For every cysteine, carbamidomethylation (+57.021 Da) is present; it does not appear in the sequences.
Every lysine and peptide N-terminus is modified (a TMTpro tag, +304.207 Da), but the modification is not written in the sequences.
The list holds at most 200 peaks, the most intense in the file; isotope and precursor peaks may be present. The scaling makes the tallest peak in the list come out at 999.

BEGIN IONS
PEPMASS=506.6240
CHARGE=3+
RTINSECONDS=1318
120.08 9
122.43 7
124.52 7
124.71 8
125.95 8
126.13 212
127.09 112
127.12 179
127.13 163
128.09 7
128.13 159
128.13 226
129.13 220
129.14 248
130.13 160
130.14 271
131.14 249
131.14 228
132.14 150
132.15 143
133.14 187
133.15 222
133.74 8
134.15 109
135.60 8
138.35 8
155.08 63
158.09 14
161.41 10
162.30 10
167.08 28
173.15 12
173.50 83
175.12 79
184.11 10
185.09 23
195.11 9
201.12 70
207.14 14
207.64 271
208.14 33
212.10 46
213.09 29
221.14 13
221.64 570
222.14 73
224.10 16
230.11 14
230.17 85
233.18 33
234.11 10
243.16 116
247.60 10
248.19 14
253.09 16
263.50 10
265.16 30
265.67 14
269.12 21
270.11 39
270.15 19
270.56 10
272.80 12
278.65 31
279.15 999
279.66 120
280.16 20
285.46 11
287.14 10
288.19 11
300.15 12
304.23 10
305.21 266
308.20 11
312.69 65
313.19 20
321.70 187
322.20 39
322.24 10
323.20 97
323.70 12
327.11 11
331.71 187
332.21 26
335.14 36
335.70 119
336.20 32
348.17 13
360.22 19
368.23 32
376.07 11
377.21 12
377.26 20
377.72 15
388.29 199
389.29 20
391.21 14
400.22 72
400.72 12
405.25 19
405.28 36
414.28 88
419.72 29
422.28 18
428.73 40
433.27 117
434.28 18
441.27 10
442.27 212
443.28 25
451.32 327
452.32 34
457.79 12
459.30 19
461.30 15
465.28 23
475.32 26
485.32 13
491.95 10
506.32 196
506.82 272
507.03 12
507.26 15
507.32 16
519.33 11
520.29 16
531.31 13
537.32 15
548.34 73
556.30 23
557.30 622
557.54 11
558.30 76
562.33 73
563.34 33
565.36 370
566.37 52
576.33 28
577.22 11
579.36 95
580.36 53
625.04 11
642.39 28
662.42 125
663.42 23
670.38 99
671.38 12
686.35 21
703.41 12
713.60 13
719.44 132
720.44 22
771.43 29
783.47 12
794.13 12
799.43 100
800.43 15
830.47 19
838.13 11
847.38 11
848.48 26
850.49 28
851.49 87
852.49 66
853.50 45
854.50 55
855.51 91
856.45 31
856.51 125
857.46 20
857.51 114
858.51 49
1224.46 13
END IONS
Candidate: HDLEGPNK
Conf.: near certain
Molecular formula: C54[13C]14H110N14[15N]4O20 | Precursor mass error: +0.5 ppm | Explained intensity: 69% | Bonds covered: 7 of 7 | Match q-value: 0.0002 | Measured neutral mass: 1516.850 Da
What each peak is:
reporter ion: 126.13
internal GP-28: 127.09
reporter ion: 127.12
reporter ion: 127.13
internal GP-28 M+1: 128.09
reporter ion: 128.13
reporter ion: 128.13
reporter ion: 129.13
reporter ion: 129.14
reporter ion: 130.13
reporter ion: 130.14
reporter ion: 131.14
reporter ion: 131.14
reporter ion: 132.14
reporter ion: 132.15
reporter ion: 133.14
reporter ion: 133.15
reporter ion: 134.15
internal GP: 155.08
internal PN-28: 184.11
internal PN: 212.10
b1^2: 221.64
b1^2 M+1: 222.14
internal GPN: 269.12
b2-18^2: 270.15
b2^2: 279.15
b2^2 M+1: 279.66
b2^2 M+2: 280.16
internal LEG: 300.15
whole tag: 305.21
y3-17^2: 323.20
y3-17^2 M+1: 323.70
y3^2: 331.71
y3^2 M+1: 332.21
b3^2: 335.70
b3^2 M+1: 336.20
y4^2: 360.22
b4-18^2: 391.21
b4^2: 400.22
b4^2 M+1: 400.72
a1: 414.28
b5-18^2: 419.72
b5^2: 428.73
b1: 442.27
b1 M+1: 443.28
y1: 451.32
y1 M+1: 452.32
y2-17: 548.34
b2: 557.30
b2 M+1: 558.30
y2: 565.36
y2 M+1: 566.37
a3: 642.39
y3: 662.42
y3 M+1: 663.42
b3: 670.38
b3 M+1: 671.38
y4: 719.44
y4 M+1: 720.44
a4: 771.43
b4: 799.43
b4 M+1: 800.43
y5-18: 830.47
y5: 848.48
b5: 856.45
b5 M+1: 857.46

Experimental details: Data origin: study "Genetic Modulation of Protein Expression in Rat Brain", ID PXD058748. Sample species: Rattus norvegicus. Sample details: material: whole brain. Proteolysis was carried out with trypsin. MS2 spectra: HCD, acquired on Orbitrap Fusion.